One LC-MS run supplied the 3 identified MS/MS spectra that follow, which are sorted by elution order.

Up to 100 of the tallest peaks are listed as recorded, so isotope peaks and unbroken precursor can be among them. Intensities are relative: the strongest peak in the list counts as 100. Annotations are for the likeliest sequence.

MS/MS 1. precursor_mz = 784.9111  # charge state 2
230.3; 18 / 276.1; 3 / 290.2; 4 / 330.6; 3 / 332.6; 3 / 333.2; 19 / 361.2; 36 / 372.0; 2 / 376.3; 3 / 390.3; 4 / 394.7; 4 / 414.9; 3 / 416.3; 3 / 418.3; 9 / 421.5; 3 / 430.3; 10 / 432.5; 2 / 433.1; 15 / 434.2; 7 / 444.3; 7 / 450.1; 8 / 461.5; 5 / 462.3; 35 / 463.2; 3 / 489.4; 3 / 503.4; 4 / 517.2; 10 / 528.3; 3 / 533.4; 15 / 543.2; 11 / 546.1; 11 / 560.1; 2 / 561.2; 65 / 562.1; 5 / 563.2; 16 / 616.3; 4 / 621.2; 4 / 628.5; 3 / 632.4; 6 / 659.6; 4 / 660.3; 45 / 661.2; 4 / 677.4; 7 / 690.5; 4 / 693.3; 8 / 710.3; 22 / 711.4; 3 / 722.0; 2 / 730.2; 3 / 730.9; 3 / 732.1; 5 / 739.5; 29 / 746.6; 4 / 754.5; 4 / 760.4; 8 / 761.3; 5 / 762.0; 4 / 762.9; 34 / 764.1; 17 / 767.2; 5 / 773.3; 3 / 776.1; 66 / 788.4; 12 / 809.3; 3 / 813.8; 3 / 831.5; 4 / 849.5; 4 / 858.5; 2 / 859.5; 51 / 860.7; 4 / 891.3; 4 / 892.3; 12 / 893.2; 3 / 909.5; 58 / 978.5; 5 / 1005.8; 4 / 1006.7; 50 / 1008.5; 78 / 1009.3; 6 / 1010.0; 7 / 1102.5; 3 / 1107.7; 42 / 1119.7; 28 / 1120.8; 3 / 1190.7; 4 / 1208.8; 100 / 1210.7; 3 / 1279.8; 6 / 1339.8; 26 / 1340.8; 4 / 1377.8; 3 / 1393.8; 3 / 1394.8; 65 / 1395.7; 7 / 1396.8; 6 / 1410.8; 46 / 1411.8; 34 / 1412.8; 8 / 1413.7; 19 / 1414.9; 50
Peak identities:
m/z 290.2: y2
m/z 450.1: y3
m/z 563.2: y4
m/z 710.3: y5
m/z 909.5: y7
m/z 1008.5: y8
m/z 1107.7: y9
m/z 1208.8: y10
m/z 361.2: b1
m/z 462.3: b2
m/z 561.2: b3
m/z 660.3: b4
m/z 788.4: b5
m/z 859.5: b6
m/z 1006.7: b7
m/z 1119.7: b8
m/z 1279.8: b9
m/z 1394.8: b10
m/z 433.1: y3-NH3
m/z 693.3: y5-NH3
m/z 892.3: y7-NH3
m/z 1190.7: y10-H2O
m/z 444.3: b2-H2O
m/z 543.2: b3-H2O
m/z 1377.8: b10-NH3
m/z 333.2: a1
m/z 533.4: a3
m/z 632.4: a4
m/z 776.1: precursor-H2O(2+)
m/z 463.2: b2 M+1
m/z 562.1: b3 M+1
m/z 661.2: b4 M+1
m/z 711.4: y5 M+1
m/z 860.7: b6 M+1
m/z 893.2: y7-NH3 M+1
m/z 1120.8: b8 M+1
m/z 1395.7: b10 M+1
Ranked matches:
1) (+229.16)-MTVVQAFLC(+57.02)DR, very strong

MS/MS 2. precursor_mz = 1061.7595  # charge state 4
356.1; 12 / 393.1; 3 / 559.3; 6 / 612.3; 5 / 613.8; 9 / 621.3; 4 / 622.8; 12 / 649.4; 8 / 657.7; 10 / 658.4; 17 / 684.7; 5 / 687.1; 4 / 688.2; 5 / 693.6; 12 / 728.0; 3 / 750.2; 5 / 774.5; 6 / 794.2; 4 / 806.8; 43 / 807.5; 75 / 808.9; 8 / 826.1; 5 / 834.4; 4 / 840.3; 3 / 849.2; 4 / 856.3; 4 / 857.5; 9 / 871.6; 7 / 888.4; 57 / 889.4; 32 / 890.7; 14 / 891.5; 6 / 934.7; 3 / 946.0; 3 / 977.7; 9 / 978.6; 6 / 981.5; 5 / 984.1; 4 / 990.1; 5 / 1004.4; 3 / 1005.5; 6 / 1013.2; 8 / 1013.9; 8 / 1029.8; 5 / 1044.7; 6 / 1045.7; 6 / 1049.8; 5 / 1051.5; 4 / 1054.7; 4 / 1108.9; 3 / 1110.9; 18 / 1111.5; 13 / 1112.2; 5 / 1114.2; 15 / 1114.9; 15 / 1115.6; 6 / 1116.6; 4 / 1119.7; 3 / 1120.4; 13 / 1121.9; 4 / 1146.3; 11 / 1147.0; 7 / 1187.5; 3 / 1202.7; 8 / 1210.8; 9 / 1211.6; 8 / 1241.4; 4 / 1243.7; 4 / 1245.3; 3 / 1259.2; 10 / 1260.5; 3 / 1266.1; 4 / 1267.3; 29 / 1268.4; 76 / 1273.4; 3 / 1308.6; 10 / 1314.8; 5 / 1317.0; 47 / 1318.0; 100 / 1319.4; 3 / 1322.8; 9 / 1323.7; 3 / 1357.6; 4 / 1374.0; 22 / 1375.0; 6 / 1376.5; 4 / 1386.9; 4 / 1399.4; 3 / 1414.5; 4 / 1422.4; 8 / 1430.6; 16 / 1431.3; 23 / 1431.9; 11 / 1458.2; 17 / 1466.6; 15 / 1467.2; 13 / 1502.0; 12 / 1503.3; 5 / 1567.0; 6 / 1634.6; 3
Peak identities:
m/z 393.1: y3
m/z 1241.4: y10
m/z 1110.9: y18(2+)
m/z 1146.3: y19(2+)
m/z 1267.3: y21(2+)
m/z 1317.0: y22(2+)
m/z 1430.6: y24(2+)
m/z 559.3: b3
m/z 774.5: b5
m/z 888.4: b6
m/z 1243.7: b9
m/z 1314.8: b10
m/z 657.7: b10(2+)
m/z 806.8: b13(2+) or y20(3+)
m/z 977.7: y25(3+) or b16(2+)
m/z 889.4: b6 M+1
Ranked matches:
1) (+229.16)-SLEQSNPEEAANLVNQAIEVYETEDRDVFSEDAFR, very strong

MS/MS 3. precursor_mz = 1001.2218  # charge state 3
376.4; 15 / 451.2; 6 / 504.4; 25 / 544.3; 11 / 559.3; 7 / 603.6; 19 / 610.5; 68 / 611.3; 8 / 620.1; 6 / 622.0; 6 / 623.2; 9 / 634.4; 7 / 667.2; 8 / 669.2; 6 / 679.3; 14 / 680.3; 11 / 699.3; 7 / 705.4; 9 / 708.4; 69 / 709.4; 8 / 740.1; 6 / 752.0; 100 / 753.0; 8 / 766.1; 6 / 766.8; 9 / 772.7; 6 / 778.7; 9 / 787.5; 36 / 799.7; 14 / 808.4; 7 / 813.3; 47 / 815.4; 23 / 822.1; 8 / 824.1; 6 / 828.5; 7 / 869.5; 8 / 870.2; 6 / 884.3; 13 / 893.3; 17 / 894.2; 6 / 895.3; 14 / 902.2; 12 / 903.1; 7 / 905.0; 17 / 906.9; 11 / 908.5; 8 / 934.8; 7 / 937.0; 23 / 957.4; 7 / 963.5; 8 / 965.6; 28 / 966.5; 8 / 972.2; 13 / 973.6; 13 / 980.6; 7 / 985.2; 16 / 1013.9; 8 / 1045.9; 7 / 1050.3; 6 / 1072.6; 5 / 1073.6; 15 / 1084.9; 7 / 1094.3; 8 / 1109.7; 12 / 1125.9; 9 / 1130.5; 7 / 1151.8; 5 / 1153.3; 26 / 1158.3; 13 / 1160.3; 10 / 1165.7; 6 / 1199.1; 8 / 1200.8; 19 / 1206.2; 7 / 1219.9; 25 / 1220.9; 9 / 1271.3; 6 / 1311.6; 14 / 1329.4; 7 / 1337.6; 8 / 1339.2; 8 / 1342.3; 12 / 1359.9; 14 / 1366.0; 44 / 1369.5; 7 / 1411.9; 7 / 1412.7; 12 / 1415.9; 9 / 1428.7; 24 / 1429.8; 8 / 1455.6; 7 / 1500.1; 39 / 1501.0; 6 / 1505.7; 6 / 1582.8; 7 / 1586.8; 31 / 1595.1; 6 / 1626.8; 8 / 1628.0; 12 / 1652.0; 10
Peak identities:
m/z 376.4: y1
m/z 504.4: y2
m/z 603.6: y3
m/z 1219.9: y8
m/z 610.5: y8(2+)
m/z 1415.9: y10
m/z 708.4: y10(2+)
m/z 752.0: y11(2+)
m/z 937.0: y15(2+)
m/z 965.6: y16(2+)
m/z 1094.3: y19(2+)
m/z 1366.0: y24(2+)
m/z 815.4: b8
m/z 1072.6: b11
m/z 1428.7: b15
m/z 1500.1: b16
m/z 1586.8: b17
m/z 985.2: y17-H2O(2+)
m/z 1109.7: b23-H2O(2+)
m/z 787.5: y12(2+) or a8
m/z 1220.9: y8 M+1
m/z 1429.8: b15 M+1
m/z 1501.0: b16 M+1
Ranked matches:
1) (+42.01)-SAAPSFVLSLGGSLVASPVPQVEYVQK(+229.16), very strong

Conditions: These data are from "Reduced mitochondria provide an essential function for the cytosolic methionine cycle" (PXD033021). Organism of origin: Paratrimastix pyriformis. Conditions of this sample: material: cells; tmt channels: differential centrifugation subcellular fractions (LOPIT). Digestion: trypsin. Spectra were recorded on Orbitrap Fusion using CID fragmentation. Expect fragment mass errors of up to 0.5 m/z.